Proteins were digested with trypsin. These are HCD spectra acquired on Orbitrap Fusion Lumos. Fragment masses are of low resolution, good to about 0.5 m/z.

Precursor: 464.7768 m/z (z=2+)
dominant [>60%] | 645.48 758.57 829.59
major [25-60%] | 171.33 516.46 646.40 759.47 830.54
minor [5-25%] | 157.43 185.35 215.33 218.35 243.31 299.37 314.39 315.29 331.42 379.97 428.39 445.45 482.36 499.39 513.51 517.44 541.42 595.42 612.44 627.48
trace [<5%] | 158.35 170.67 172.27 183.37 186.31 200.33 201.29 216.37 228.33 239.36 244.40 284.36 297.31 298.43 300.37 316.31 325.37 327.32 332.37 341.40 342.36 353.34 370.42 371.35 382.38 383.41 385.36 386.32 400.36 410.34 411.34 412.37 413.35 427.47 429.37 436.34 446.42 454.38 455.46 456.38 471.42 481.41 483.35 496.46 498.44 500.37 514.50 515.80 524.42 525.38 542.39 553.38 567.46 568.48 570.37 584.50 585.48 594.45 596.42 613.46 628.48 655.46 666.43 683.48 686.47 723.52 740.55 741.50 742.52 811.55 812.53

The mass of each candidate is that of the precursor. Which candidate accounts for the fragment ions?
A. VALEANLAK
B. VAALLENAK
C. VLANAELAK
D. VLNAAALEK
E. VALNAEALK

The answer is A. Count of matched b and y ions: 11 for A, 6 for B, 5 for C, 2 for D and 7 for E.

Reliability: confident, 99%
Fragment assignments: {"b2": 171.33, "y2-H2O": 200.33, "y2": 218.35, "b3": 284.36, "y3": 331.42, "y7²⁺": 379.97, "a4": 385.36, "y4-NH3": 428.39, "y4-NH3+i": 429.37, "y4": 445.45, "y4+i": 446.42, "y5-NH3": 499.39, "y5-NH3+i": 500.37, "y5": 516.46, "y5+i": 517.44, "y6-H2O": 627.48, "y6": 645.48, "y6+i": 646.40, "y7": 758.57, "y7+i": 759.47, "y8": 829.59, "y8+i": 830.54}